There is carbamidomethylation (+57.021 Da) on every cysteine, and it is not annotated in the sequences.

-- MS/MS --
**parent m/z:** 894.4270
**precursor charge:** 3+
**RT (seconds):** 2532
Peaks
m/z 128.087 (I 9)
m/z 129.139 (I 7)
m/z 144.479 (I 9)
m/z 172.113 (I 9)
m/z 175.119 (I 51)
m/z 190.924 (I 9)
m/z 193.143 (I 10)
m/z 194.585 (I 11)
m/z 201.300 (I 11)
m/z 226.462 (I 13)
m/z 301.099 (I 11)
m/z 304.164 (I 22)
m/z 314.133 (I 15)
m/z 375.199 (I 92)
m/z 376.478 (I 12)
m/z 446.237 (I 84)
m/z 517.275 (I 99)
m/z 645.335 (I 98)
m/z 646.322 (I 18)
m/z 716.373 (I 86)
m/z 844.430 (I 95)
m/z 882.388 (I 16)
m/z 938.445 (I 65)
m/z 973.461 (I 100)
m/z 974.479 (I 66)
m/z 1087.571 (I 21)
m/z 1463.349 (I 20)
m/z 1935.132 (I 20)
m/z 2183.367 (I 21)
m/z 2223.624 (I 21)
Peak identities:
| m/z | ion |
|---|---|
| 175.12 | y1 |
| 304.16 | y2 |
| 375.20 | y3 |
| 446.24 | y4 |
| 517.28 | y5 |
| 645.34 | y6 |
| 716.37 | y7 |
| 844.43 | y8 |
| 973.46 | y9 |
| 938.45 | b9 |
| 314.13 | int(PSE) |
Proposed peptides:
- MAEIGEHVAPSEAANSLEQAQAAAER as its M+1 isotope: high, 90%
Modified residues: none; Matched intensity: 72%; Source protein: Multifunctional protein CAD (CAD, P27708); Protein's organism: Homo sapiens

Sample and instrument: Organism: Homo sapiens. Proteins were subjected to digestion with trypsin. The fragmentation method was HCD.